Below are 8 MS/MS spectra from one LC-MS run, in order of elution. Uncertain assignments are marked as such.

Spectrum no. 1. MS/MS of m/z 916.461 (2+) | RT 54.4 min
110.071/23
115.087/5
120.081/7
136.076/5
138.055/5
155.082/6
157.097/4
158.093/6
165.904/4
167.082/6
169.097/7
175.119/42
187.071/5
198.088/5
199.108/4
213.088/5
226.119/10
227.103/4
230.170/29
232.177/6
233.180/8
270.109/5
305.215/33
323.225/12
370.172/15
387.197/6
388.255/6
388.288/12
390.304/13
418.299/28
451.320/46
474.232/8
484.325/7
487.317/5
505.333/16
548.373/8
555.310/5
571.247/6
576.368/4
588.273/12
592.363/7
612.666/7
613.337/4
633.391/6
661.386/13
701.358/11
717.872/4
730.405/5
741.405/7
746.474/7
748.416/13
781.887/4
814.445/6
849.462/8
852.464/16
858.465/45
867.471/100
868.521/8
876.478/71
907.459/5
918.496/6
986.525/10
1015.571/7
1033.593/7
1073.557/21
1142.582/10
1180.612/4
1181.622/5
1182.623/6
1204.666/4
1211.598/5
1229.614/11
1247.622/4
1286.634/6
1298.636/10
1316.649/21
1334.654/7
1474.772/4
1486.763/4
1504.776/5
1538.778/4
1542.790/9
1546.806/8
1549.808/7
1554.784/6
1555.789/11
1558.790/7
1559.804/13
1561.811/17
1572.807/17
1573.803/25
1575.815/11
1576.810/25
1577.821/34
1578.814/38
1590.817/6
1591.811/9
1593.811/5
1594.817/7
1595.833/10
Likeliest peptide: [TMTpro]-LSSS[Phospho]SATLLNSPDR, probability 95%
Taxon: Homo sapiens
Annotated peaks:
175.119,y1
387.197,y3
474.232,y4
588.273,y5
701.358,y6
814.445,y7
986.525,y9
1073.557,y10
418.299,b1
505.333,b2
592.363,b3
1542.790,b12
158.093,y1-NH3
370.172,y3-NH3
571.247,y5-NH3
1142.582,y11-H3PO4
1229.614,y12-H3PO4
1316.649,y13-H3PO4
487.317,b2-H2O
661.386,b4-H3PO4
748.416,b5-H3PO4
1033.593,b8-H3PO4
390.304,a1
867.471,prec-H3PO4++
907.459,prec-H2O++
305.215,cleaved tag

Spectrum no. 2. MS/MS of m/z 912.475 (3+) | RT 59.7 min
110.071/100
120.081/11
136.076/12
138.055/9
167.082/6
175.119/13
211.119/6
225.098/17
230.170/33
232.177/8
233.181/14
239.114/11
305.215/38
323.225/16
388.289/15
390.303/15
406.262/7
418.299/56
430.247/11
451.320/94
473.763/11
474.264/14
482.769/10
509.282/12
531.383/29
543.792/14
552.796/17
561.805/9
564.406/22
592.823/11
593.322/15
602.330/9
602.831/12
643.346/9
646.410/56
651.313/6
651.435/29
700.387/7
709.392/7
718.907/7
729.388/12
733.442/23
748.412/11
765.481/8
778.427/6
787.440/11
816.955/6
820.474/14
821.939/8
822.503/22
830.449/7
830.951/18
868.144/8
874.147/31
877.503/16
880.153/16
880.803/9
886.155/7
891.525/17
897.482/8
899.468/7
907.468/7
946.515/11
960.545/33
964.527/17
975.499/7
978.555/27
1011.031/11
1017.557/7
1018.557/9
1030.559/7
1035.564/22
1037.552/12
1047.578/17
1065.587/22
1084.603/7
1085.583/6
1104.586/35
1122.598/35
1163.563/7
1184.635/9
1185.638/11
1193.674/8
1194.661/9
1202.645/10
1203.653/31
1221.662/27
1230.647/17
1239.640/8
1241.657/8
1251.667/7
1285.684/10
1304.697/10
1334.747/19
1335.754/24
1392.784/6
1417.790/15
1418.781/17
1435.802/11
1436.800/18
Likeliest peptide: [TMTpro]-LIDSSGSASVLTHSSS[Phospho]GNSLK[TMTpro], probability 90%; [TMTpro]-LIDSSGSASVLTHSS[Phospho]SGNSLK[TMTpro], probability 5%
Same sequence; the site is what is uncertain.
Taxon: Homo sapiens
Annotated peaks (best match):
451.320,y1
564.406,y2
651.435,y3
765.481,y4
822.503,y5
1163.563,y8
418.299,b1
531.383,b2
646.410,b3
733.442,b4
820.474,b5
877.503,b6
964.527,b7
1035.564,b8
1122.598,b9
1221.662,b10
1334.747,b11
1435.802,b12
830.449,b14++
891.525,y6-H3PO4
978.555,y7-H3PO4
1065.587,y8-H3PO4
1202.645,y9-H3PO4
946.515,b7-H2O
1017.557,b8-H2O
1104.586,b9-H2O
1203.653,b10-H2O
1417.790,b12-H2O
390.303,a1
1193.674,a10
211.119,internal TH-CO
225.098,internal HS
239.114,internal TH
110.071,Imm-H
305.215,cleaved tag
1335.754,b11 13C
1418.781,b12-H2O 13C
1436.800,b12 13C

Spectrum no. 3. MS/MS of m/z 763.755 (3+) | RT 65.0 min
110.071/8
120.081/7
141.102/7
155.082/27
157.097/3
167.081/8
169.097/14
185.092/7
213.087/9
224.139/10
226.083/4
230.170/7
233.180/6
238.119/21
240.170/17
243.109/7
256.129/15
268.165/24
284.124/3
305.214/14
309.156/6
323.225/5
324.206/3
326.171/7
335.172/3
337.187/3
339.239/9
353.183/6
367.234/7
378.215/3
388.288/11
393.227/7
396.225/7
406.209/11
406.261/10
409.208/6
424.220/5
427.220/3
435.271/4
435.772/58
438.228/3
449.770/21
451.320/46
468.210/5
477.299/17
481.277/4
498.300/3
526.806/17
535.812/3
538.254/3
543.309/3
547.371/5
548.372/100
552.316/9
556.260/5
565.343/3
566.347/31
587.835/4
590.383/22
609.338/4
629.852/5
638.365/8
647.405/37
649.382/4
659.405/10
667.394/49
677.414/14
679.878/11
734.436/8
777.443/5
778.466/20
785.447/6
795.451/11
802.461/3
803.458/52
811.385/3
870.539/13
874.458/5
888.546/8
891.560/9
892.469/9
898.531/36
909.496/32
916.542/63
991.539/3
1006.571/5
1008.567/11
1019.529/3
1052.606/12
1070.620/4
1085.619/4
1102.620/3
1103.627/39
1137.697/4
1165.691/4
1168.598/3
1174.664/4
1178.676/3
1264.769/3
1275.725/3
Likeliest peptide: [TMTpro]-TALGSS[Phospho]LPGLVNQTDK[TMTpro], probability 90%
Taxon: Homo sapiens
Annotated peaks:
451.320,y1
566.347,y2
667.394,y3
795.451,y4
909.496,y5
1008.567,y6
1178.676,y8
1275.725,y9
638.365,y9++
406.261,b1
477.299,b2
590.383,b3
647.405,b4
734.436,b5
1168.598,b9
649.382,y3-H2O
777.443,y4-H2O
892.469,y5-NH3
991.539,y6-NH3
629.852,y9-NH3++
803.458,b6-H3PO4
916.542,b7-H3PO4
1070.620,b9-H3PO4
268.165,internal LPG
367.234,internal PGLV
481.277,internal PGLVN
609.338,internal PGLVNQ
305.214,cleaved tag

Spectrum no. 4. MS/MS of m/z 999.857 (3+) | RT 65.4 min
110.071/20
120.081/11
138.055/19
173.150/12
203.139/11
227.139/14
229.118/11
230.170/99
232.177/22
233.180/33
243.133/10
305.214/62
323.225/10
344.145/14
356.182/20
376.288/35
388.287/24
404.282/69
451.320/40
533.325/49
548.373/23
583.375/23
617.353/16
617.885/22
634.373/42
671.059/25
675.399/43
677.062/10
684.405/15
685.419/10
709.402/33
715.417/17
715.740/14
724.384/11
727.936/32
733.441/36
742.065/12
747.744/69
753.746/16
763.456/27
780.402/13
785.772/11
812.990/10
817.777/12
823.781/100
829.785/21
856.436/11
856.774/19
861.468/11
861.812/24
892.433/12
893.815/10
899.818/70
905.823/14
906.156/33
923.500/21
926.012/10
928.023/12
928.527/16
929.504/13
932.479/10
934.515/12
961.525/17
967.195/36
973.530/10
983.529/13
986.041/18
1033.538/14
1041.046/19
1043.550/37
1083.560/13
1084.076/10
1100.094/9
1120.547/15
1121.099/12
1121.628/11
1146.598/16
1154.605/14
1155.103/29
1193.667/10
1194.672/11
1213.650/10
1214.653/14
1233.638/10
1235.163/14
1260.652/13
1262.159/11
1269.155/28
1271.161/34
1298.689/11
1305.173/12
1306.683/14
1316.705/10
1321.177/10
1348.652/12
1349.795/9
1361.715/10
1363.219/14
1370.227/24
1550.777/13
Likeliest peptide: [TMTpro]-VETVK[TMTpro]S[Phospho]DNK[TMTpro]DDDIDIDAI, probability 99%
Taxon: Homo sapiens
Annotated peaks:
203.139,y2
1550.777,y11
404.282,b1
533.325,b2
634.373,b3
733.441,b4
583.375,b5++
724.384,b7++
1084.076,y14-H3PO4++
617.885,b6-H3PO4++
1349.795,b7-H3PO4
675.399,b7-H3PO4++
1235.163,b14-H3PO4++
376.288,a1
967.195,prec-H3PO4+++
344.145,internal DDI
305.214,cleaved tag

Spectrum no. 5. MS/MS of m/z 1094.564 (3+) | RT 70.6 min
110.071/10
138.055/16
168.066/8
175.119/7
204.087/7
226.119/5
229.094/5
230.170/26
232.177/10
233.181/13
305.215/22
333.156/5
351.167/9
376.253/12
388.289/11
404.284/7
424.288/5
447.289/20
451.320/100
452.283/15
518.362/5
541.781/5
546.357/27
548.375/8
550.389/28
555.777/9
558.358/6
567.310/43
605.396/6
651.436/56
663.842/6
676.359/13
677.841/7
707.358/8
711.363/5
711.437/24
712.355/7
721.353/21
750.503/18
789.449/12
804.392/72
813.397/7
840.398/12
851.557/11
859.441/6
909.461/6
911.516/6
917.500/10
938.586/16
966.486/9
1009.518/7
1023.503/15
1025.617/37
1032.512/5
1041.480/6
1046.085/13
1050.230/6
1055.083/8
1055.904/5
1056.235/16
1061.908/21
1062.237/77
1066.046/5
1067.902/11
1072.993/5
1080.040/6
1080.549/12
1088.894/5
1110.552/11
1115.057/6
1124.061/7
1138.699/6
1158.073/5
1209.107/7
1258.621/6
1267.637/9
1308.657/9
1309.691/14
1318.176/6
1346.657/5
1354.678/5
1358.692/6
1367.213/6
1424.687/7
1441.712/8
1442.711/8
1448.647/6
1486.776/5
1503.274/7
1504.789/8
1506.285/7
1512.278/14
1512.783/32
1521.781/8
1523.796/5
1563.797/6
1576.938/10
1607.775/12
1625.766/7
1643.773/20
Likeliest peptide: [TMTpro]-FDGSENRPFSPS[Phospho]PLNNISSTVTVK[TMTpro], probability 98%
Taxon: Homo sapiens
Annotated peaks:
451.320,y1
550.389,y2
651.436,y3
750.503,y4
851.557,y5
938.586,y6
1025.617,y7
1138.699,y8
1576.938,y12
452.283,b1
567.310,b2
711.363,b4
840.398,b5
1110.552,b7
555.777,b7++
1354.678,b9
677.841,b9++
1441.712,b10
721.353,b10++
1424.687,b10-NH3
712.355,b10-H2O++
1607.775,b12-H3PO4
804.392,b12-H3PO4++
909.461,b14-H3PO4++
966.486,b15-H3PO4++
1023.503,b16-H3PO4++
1080.040,b17-H3PO4++
424.288,a1
1061.908,prec-H3PO4+++
1088.894,prec-NH3+++
229.094,internal NN
305.215,cleaved tag
1062.237,prec-H3PO4+++ 13C
1080.549,b17-H3PO4++ 13C
1442.711,b10 13C

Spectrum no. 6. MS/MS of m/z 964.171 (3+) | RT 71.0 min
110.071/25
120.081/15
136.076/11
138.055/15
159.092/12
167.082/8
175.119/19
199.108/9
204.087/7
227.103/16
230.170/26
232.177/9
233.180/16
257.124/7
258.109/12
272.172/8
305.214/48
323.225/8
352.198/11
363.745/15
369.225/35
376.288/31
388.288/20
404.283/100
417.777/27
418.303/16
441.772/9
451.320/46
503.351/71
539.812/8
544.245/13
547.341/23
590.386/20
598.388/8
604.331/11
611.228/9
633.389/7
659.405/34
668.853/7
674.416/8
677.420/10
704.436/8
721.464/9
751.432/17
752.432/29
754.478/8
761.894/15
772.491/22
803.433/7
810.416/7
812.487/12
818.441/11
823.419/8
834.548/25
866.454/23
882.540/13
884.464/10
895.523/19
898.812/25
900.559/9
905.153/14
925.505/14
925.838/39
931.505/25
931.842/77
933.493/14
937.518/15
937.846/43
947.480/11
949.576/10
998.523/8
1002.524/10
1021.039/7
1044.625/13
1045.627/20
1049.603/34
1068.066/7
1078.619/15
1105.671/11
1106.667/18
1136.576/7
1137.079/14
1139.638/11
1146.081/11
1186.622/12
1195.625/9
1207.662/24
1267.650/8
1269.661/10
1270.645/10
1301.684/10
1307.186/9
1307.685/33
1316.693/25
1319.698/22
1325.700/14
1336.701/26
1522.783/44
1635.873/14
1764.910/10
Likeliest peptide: [TMTpro]-VVSS[Phospho]LQQEIWEEEDLNRK[TMTpro], probability 98%
Taxon: Homo sapiens
Annotated peaks:
451.320,y1
721.464,y3
834.548,y4
417.777,y4++
949.576,y5
1078.619,y6
539.812,y6++
1207.662,y7
604.331,y7++
1336.701,y8
668.853,y8++
1522.783,y9
761.894,y9++
1635.873,y10
818.441,y10++
1764.910,y11
404.283,b1
503.351,b2
590.386,b3
998.523,b6
704.436,y3-NH3
659.405,b4-H3PO4
772.491,b5-H3PO4
376.288,a1
931.505,prec-H3PO4+++
159.092,Imm-W
305.214,cleaved tag
931.842,prec-H3PO4+++ 13C

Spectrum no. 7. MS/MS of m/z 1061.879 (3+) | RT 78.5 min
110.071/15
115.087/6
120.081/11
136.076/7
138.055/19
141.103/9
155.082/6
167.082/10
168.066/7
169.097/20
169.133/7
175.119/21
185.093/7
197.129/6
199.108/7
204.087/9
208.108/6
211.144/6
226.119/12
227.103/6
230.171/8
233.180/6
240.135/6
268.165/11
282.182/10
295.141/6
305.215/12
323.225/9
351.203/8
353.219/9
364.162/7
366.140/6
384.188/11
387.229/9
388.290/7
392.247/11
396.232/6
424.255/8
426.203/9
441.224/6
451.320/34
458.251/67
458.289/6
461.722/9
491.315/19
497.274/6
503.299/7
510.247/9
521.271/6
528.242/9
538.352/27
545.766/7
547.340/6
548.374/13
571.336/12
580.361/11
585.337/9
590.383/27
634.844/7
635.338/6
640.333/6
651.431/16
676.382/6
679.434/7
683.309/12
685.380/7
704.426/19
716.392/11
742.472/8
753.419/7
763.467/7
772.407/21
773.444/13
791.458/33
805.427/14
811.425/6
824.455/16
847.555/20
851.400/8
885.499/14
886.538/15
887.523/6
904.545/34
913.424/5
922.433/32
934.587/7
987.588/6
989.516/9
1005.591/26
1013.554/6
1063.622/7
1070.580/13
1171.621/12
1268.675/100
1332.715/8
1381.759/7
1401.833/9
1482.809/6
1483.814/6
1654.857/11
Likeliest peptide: [TMTpro]-SVVNSITGS[Phospho]SNVGDTLPTGQLSNIPWR, probability 55%; [TMTpro]-SVVNSITGSS[Phospho]NVGDTLPTGQLSNIPWR, probability 35%
Same sequence; the site is what is uncertain.
Taxon: Homo sapiens
Annotated peaks (best match):
175.119,y1
458.251,y3
571.336,y4
685.380,y5
772.407,y6
885.499,y7
1013.554,y8
1070.580,y9
1171.621,y10
1268.675,y11
634.844,y11++
1381.759,y12
1482.809,y13
1654.857,y15
392.247,b1
491.315,b2
590.383,b3
704.426,b4
791.458,b5
904.545,b6
1005.591,b7
441.224,y3-NH3
773.444,b5-H2O
886.538,b6-H2O
887.523,b6-NH3
987.588,b7-H2O
1332.715,b11-H3PO4
763.467,a5
199.108,internal PT
211.144,internal LP
384.188,internal PTGQ
497.274,internal PTGQL
305.215,cleaved tag
1483.814,y13 13C

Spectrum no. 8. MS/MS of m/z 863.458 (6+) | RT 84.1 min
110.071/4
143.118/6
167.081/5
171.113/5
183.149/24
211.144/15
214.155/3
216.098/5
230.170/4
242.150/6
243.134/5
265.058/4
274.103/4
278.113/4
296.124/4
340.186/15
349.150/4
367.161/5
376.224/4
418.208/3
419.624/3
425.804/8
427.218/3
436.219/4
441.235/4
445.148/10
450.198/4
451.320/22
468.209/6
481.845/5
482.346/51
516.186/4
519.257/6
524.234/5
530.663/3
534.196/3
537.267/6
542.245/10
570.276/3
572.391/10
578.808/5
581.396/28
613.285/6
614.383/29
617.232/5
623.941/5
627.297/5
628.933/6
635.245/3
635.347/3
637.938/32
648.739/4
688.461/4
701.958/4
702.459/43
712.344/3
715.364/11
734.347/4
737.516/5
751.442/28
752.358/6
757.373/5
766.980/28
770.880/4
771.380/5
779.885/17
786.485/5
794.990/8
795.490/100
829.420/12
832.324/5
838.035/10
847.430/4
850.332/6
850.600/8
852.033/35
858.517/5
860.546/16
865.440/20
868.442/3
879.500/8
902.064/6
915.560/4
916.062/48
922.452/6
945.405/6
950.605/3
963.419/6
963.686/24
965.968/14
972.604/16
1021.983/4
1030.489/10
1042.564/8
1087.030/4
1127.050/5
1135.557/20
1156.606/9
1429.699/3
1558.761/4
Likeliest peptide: [TMTpro]-K[TMTpro]IIPTLEEGLQLPS[Phospho]PTATSQLPLESDAVEC[Carbamidomethyl]LNYQHYK[TMTpro], probability 60%; [TMTpro]-K[TMTpro]IIPTLEEGLQLPSPTATS[Phospho]QLPLESDAVEC[Carbamidomethyl]LNYQHYK[TMTpro], probability 20%; [TMTpro]-K[TMTpro]IIPTLEEGLQLPSPTAT[Phospho]SQLPLESDAVEC[Carbamidomethyl]LNYQHYK[TMTpro], probability 10%; [TMTpro]-K[TMTpro]IIPTLEEGLQLPSPT[Phospho]ATSQLPLESDAVEC[Carbamidomethyl]LNYQHYK[TMTpro], probability 10%
Same sequence; the site is what is uncertain.
Taxon: Homo sapiens
Annotated peaks (best match):
451.320,y1
614.383,y2
751.442,y3
376.224,y3++
879.500,y4
1042.564,y5
1156.606,y6
578.808,y6++
635.347,y7++
715.364,y8++
1558.761,y9
779.885,y9++
829.420,y10++
922.452,y12++
965.968,y13++
1030.489,y14++
1087.030,y15++
1135.557,y16++
757.373,y16+++
737.516,b1
850.600,b2
425.804,b2++
963.686,b3
482.346,b3++
581.396,b5++
637.938,b6++
702.459,b7++
766.980,b8++
795.490,b9++
852.033,b10++
916.062,b11++
972.604,b12++
770.880,y9-H2O++
771.380,y9-NH3++
1021.983,y14-NH3++
1127.050,y16-NH3++
572.391,b5-H2O++
628.933,b6-H2O++
786.485,b9-H2O++
143.118,internal GL-CO
171.113,internal GL
183.149,internal IP-CO
211.144,internal IP
214.155,internal LQ-CO
216.098,internal SQ
242.150,internal LQ
243.134,internal LE
265.058,internal PS[Phospho]
274.103,internal SDA
278.113,internal NY
340.186,internal PLE
427.218,internal PLES
441.235,internal PTLE
519.257,internal LNYQ
534.196,internal PS[Phospho]PTA
542.245,internal PLESD
570.276,internal PTLEE
613.285,internal PLESDA
627.297,internal PTLEEG
635.245,internal PS[Phospho]PTAT
110.071,Imm-H

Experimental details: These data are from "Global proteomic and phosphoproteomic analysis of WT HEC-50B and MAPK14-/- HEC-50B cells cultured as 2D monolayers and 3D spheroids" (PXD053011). Source organism: Homo sapiens. The sample: strain: HEC-50B; material: cells; time: 12 days culture; extract: phosphopeptides (Fe-NTA enrichment); mixed conditions: wild type and MAPK14 knockout, 2D monolayer and 3D spheroid; fraction: 1. Proteolysis was carried out with trypsin. Spectra were acquired by HCD fragmentation; the instrument was Orbitrap Exploris 480.